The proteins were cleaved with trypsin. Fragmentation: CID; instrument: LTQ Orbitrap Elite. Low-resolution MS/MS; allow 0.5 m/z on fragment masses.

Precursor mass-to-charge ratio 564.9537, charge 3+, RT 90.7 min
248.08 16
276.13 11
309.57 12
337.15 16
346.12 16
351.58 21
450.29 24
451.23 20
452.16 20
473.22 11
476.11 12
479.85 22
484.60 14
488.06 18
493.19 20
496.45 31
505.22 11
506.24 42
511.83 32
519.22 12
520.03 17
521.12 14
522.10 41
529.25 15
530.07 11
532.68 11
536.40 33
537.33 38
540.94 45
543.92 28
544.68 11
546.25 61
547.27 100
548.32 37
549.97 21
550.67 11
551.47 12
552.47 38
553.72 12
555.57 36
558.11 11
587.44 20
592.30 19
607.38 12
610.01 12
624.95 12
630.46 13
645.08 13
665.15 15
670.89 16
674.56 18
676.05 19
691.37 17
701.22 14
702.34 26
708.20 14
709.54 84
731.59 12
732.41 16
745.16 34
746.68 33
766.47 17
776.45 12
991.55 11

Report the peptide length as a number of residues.
The peptide is 14 residues long.

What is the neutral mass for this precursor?
The m/z less the proton mass (1.00728), all multiplied by 3, is 1691.839 Da.

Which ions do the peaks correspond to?
506.24 is y4, 702.34 is y6 +PV, 555.57 is y9++ +FFN, 709.54 is y12++ +GLH, 745.16 is y13++ +A, 276.13 is b2 +(cam)-FA, 991.55 is b8, 496.45 is b8++, 248.08 is a2

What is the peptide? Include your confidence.
(cam)-FAGLHFFNPVPMMK, probability 85%

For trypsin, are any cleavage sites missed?
The peptide contains none.

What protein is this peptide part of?
Hydroxyacyl-coenzyme A dehydrogenase, mitochondrial (Hadh, Q61425), residues 166 to 179.

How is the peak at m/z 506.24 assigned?
The signal at m/z 506.24 corresponds to y4, namely the last 4 residues (PMMK), charge 1+.